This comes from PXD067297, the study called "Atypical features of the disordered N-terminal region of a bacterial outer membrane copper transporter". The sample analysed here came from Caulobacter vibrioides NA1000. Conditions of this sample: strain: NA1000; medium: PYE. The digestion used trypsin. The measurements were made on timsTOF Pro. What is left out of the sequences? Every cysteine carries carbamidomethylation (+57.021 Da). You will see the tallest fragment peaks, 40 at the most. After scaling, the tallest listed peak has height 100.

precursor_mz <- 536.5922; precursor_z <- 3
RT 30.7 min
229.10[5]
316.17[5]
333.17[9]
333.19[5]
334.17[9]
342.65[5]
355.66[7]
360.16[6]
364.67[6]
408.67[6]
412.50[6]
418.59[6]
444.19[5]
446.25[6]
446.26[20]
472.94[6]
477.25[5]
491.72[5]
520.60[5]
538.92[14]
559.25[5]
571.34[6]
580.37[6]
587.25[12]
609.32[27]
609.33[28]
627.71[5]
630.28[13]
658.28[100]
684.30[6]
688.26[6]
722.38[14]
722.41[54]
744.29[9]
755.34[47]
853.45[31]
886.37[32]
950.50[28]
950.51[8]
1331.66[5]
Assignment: GERDEAPMLYIGEK
Conf.: 99%
Modified residues: none | Calculated mass: 1606.7661 Da | Mass error: -7.0 ppm | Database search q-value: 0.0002 | Protein match: Fructose-1,6-bisphosphatase (glpX, A0A0H3C840) | Residues: 63-76 | Protein's organism: Caulobacter vibrioides | Measured neutral mass: 1606.755 Da
Peaks accounted for: 333.17 [y3], 446.26 [y4], 609.32 [y5], 722.41 [y6], 853.45 [y7], 950.51 [y8], 587.25 [b5], 658.28 [b6], 755.34 [b7], 886.37 [b8], 491.72 [b9-NH3++], 630.28 [a6], 229.10 [int. PM]